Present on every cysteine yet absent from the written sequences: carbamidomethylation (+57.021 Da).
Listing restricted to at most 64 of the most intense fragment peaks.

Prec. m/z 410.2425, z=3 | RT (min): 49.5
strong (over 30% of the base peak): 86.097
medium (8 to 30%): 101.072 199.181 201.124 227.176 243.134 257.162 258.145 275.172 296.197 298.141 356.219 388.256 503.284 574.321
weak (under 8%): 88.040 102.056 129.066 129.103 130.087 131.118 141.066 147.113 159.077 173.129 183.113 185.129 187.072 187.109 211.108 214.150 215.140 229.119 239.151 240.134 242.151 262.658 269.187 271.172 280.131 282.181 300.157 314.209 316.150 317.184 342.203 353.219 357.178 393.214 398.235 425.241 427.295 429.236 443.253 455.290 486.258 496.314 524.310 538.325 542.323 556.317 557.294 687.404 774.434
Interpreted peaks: y1 +K 147.113, y2 +Q 275.172, y3 +L 388.256, y4 +D 503.284, y5 +A 574.321, y6 +L 687.404, y7 +S 774.434, b2 +IL 227.176, b3 +E 356.219, b4 +V 455.290, b5 +S 542.323, y1-H2O 129.103, y1-NH3 130.087, y2-H2O 257.162, y2-NH3 258.145, y4-NH3 486.258, y5-NH3 557.294, b5-H2O 524.310, a2 199.181, a4 427.295, int AD-CO 159.077, int SL-CO 173.129, int SL-H2O 183.113, int LA 185.129, int AD 187.072, int VS 187.109, int SL 201.124, int EV-H2O 211.108, int LE-CO 215.140, int EV 229.119, int LQ 242.151, int LE 243.134, int EVS-H2O 298.141, int LAD 300.157, int EVS 316.150, int LEV 342.203, int DLQ 357.178, int LEVS 429.236, immonium L/I 86.097, immonium D 88.040, immonium Q 101.072, immonium E 102.056
Candidates:
  ILEVSLADLQK | confident
Modifications: none
Molecular formula: C55H97N13O18
Cleavages seen: 9 of 10
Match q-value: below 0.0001
Precursor neutral mass: 1227.706 Da

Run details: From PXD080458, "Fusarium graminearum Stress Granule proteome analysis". The specimen is from Fusarium graminearum. Conditions of this sample: extract: stress granule-enriched fraction. Proteins were cut into peptides with trypsin. Source instrument: Q Exactive.